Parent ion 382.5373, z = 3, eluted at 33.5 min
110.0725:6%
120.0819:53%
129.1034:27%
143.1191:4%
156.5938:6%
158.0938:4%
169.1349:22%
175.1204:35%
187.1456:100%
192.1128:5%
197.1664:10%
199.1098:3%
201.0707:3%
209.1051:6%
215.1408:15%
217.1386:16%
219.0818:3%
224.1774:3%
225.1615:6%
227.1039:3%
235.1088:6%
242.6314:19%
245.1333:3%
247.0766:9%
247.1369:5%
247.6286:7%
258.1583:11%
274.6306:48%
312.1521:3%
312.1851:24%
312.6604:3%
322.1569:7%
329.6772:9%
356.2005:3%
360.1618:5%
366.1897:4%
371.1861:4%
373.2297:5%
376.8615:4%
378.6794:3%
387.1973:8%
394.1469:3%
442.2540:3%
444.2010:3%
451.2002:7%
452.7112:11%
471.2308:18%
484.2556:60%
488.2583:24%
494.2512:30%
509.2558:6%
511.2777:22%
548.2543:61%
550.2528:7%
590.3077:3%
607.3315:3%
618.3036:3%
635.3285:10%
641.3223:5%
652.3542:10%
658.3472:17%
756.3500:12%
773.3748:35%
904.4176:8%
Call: KLMDFQAHR
Reliability: confident
Other candidates: none in contention
Modifications: none
Chemical formula: C50H80N16O13S
Theoretical neutral mass: 1144.5811 Da
Precursor error: +7.8 ppm
Intensity explained: 46%
Cleavages seen: 8 of 8
Order not fixed by the main ion series: none
Ion assignments: 110.0725 immonium H; 120.0819 immonium F; 156.5938 y2++; 158.0938 y1-NH3+; 175.1204 y1+; 192.1128 y3++; 209.1051 int(AH); 217.1386 int(LM-CO); 219.0818 int(MD-CO); 224.1774 b2-H2O+; 225.1615 b2-NH3+; 245.1333 int(LM); 247.0766 int(MD); 247.6286 y4-NH3++; 329.6772 y5++; 356.2005 b3-NH3+; 360.1618 int(LMD); 366.1897 y3-NH3+; 373.2297 b3+; 376.8615 precursor-NH3+++; 378.6794 y6-NH3++; 394.1469 int(MDF); 444.2010 y7-NH3++; 452.7112 y7++; 471.2308 b4-NH3+; 488.2583 b4+; 494.2512 y4-NH3+; 509.2558 y8++; 511.2777 y4+; 607.3315 a5+; 618.3036 b5-NH3+; 635.3285 b5+; 641.3223 y5-NH3+; 658.3472 y5+; 756.3500 y6-NH3+; 773.3748 y6+; 904.4176 y7+

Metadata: Organism(s): Homo sapiens. Ion dissociation was performed by HCD.